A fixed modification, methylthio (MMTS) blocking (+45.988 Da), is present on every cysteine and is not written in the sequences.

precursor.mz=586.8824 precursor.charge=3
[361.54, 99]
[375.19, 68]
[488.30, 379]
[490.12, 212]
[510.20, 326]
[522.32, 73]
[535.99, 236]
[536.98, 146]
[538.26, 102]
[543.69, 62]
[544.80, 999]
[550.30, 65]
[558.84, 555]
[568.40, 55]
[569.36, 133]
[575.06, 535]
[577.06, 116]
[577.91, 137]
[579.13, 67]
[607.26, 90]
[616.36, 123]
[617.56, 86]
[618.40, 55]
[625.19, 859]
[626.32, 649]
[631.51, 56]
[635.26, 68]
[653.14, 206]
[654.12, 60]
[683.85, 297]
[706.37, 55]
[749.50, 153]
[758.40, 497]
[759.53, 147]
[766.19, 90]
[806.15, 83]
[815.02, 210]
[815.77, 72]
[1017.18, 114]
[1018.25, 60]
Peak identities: y4 (510.20), y5 +D (625.19), y8++ +HNV (488.30), y9++ +L (544.80), y11++ +DY (683.85), y12++ +C (758.40), y5-H2O (607.26), y6-H2O (706.37), y9-H2O++ (535.99), y12-H2O++ (749.50), b3-H2O (375.19), b4-H2O (490.12), b5-H2O (653.14), b6-H2O (766.19), b9-H2O++ (558.84), b10-H2O++ (616.36)
Likeliest peptide: ENCDYLHNVDCGER (0.99)
Modified residues: only the fixed ones
Calculated monoisotopic mass: 1757.6266 Da
Mass error: -0.7 ppm
Explained intensity: 61%
Bonds covered: 6 of 13
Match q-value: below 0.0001
Protein match: Chitin-binding type-2 domain-containing protein (BEMITA_LOCUS8947, A0A9P0AEP4)
Organism: Bemisia tabaci
Measured neutral mass: 1757.625 Da

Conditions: Sample source (organism): Bemisia tabaci. Recorded for this sample: material: whole adult insects; medium: cotton seedlings. The protease used was trypsin. Tandem mass spectra were obtained on LTQ Orbitrap Velos. Expect fragment mass errors of up to 0.5 m/z.